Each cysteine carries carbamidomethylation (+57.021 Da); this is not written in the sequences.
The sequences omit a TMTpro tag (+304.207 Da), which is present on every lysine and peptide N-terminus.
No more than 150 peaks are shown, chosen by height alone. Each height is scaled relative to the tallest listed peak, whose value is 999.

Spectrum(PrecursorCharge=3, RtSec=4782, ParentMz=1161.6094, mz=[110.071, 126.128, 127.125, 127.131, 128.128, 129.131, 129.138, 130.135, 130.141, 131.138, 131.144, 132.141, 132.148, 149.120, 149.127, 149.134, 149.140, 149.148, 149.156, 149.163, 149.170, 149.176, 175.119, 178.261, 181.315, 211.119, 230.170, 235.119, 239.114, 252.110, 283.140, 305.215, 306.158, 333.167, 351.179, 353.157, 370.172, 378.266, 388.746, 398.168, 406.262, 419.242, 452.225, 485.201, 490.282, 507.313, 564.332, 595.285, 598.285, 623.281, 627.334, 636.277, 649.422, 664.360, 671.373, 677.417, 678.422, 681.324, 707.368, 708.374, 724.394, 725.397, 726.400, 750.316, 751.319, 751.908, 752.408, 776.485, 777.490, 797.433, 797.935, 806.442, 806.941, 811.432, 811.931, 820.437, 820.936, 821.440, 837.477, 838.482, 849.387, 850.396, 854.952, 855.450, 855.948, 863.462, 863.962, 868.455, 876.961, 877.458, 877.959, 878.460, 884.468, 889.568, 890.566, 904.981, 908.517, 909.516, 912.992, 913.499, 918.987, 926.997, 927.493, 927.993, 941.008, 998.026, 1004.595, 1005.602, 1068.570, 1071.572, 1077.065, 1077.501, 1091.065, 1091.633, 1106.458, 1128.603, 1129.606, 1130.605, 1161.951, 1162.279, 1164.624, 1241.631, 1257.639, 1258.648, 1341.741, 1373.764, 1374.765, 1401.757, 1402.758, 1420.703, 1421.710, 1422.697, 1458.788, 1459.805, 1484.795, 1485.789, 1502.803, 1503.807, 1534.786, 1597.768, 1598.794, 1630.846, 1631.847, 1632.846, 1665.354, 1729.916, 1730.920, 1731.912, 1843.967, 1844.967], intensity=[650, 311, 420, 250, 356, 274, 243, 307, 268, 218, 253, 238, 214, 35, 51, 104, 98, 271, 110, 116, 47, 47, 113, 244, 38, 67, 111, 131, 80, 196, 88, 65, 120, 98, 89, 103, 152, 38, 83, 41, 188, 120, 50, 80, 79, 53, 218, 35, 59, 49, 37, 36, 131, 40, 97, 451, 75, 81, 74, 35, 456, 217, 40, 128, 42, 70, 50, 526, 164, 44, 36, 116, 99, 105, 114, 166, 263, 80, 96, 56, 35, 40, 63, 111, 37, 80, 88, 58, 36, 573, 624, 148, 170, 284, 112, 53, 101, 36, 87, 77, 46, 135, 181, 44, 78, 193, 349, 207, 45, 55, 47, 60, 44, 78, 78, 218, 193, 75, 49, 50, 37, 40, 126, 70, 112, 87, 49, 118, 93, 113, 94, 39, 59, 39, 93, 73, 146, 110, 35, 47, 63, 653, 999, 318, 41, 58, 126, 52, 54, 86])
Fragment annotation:
imm(H)	110.071
tag reporter	126.128
tag reporter	127.125
tag reporter	127.131
tag reporter	128.128
tag reporter	129.131
tag reporter	129.138
tag reporter	130.135
tag reporter	130.141
tag reporter	131.138
tag reporter	131.144
tag reporter	132.141
tag reporter	132.148
y1+	175.119
int TH-CO	211.119
int PH	235.119
int TH	239.114
int HN	252.110
whole tag	305.215
y2+	306.158
int HNV	351.179
int THN	353.157
a1+	378.266
b1+	406.262
y3+	419.242
int VTHN	452.225
y4+	490.282
b2+	507.313
b3+	564.332
y5+	627.334
a4+	649.422
b4+	677.417
b4+ isotope	678.422
y6-NH3+	707.368
y6-NH3+ isotope	708.374
y6+	724.394
y6+ isotope	725.397
y6+ 2nd isotope	726.400
b5+	776.485
b5+ isotope	777.490
b14-H2O++	811.432
b14-H2O++ isotope	811.931
b14++	820.437
b14++ isotope	820.936
b14++ 2nd isotope	821.440
y7+	837.477
y7+ isotope	838.482
b15-H2O++	868.455
b15++	877.458
b15++ isotope	877.959
b15++ 2nd isotope	878.460
b6+	889.568
b6+ isotope	890.566
y8+	908.517
y8+ isotope	909.516
b16++	926.997
b16++ isotope	927.493
b16++ 2nd isotope	927.993
b7+	1004.595
b7+ isotope	1005.602
y9+	1071.572
y19++	1091.065
b8+	1091.633
y10+	1128.603
y10+ isotope	1129.606
y10+ 2nd isotope	1130.605
y11+	1257.639
y11+ isotope	1258.648
a12+	1373.764
a12+ isotope	1374.765
b12+	1401.757
b12+ isotope	1402.758
y12+	1420.703
y12+ isotope	1421.710
b13-H2O+	1484.795
b13-H2O+ isotope	1485.789
b13+	1502.803
b13+ isotope	1503.807
y14+	1630.846
y14+ isotope	1631.847
y14+ 2nd isotope	1632.846
y15+	1729.916
y16+	1843.967
y16+ isotope	1844.967
Proposed sequence: TTGIVLDSGD(-18.01)GVTHNVPIYEGYALPHAIMR
How sure: favoured

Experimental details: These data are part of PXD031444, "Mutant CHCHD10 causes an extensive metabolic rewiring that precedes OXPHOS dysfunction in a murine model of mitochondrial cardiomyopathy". This sample is of Mus musculus origin. Recorded for this sample: material: heart. Digestion enzyme: trypsin. Instrument: Orbitrap Fusion Lumos (fragmentation by HCD).